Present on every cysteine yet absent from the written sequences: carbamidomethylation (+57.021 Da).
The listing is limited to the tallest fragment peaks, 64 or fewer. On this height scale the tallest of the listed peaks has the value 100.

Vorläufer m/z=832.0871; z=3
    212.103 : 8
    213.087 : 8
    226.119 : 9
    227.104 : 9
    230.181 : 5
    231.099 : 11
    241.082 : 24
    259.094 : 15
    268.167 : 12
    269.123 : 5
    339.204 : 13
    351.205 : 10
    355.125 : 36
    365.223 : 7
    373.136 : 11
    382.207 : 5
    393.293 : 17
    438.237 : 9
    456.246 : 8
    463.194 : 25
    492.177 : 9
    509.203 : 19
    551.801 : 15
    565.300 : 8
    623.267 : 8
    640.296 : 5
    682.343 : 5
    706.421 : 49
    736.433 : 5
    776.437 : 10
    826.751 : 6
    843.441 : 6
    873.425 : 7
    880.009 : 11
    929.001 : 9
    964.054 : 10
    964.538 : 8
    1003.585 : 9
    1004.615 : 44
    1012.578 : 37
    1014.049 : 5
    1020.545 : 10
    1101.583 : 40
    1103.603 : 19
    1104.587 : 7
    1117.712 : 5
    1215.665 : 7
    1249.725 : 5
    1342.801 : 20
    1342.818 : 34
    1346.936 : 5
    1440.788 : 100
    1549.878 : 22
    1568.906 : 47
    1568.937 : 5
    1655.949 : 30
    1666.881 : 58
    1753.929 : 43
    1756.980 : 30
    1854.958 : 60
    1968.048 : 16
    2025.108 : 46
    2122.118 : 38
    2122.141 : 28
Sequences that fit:
  EENPGLTSPEPQLPK(+4)S(ph)PTDLVR(+6) [0.99]
Modifications: a SILAC label on K15, phosphorylation on S16 and a heavy SILAC label on R22; Mass error: -0.1 ppm; Cleavages seen: 12 of 21; Taxon: Homo sapiens
Ion assignments: 212.103 = internal NP | 226.119 = internal PQ | 227.104 = internal PE | 230.181 = internal PK(+4) | 231.099 = a2 | 241.082 = b2-H2O | 259.094 = b2 | 268.167 = internal PGL | 269.123 = internal NPG | 339.204 = internal PQL | 355.125 = b3-H2O | 373.136 = b3 | 382.207 = internal NPGL | 393.293 = y3 | 456.246 = internal PGLTS | 509.203 = b5-H2O | 551.801 = y9++ | 565.300 = internal PEPQL | 623.267 = b6-NH3 | 640.296 = b6 | 706.421 = y6 | 736.433 = y13-H3PO4++ | 873.425 = y7 | 964.054 = y18-H3PO4++ | 1004.615 = y9-H3PO4 | 1012.578 = y19-H3PO4++ | 1117.712 = y10-H3PO4 | 1215.665 = y10 | 1342.801 = y12-H3PO4 | 1440.788 = y12 | 1568.906 = y14-H3PO4 | 1655.949 = y15-H3PO4 | 1666.881 = y14 | 1753.929 = y15 | 1756.980 = y16-H3PO4 | 1854.958 = y16 | 1968.048 = y17 | 2122.118 = y19

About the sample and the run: Organism of origin: Homo sapiens. Proteins were digested with trypsin. Note that the instrument was Q Exactive HF-X. The peak lists were processed by MaxQuant, which moves fragments of known charge to their 1+ m/z.